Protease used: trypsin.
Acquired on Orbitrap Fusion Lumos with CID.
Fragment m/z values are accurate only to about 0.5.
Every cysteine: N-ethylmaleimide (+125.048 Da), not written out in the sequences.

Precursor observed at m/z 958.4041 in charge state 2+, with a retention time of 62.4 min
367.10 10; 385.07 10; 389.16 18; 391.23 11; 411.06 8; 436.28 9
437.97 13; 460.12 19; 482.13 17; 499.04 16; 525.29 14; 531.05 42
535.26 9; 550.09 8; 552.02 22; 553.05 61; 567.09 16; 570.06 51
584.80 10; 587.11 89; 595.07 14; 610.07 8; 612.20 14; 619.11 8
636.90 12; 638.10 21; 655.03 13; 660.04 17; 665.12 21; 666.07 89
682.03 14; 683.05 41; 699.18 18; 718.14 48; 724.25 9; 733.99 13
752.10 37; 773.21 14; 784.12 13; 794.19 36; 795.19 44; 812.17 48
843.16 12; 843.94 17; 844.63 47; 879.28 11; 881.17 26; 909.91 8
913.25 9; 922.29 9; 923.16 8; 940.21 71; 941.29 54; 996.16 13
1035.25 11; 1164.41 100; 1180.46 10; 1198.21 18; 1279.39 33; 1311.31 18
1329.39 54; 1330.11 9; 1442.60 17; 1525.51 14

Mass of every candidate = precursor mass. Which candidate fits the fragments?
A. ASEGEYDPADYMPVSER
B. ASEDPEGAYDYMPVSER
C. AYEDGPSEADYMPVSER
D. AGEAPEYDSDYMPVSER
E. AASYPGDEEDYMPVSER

Which one? A, ASEGEYDPADYMPVSER.

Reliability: very high
Assigned peaks:
587.11  y5
718.14  y6
881.17  y7
996.16  y8
1164.41  y10
1279.39  y11
1442.60  y12
879.28  y15^2
752.10  b7
1035.25  b10
1198.21  b11
1329.39  b12
1525.51  b14
619.11  b6-H2O
1311.31  b12-H2O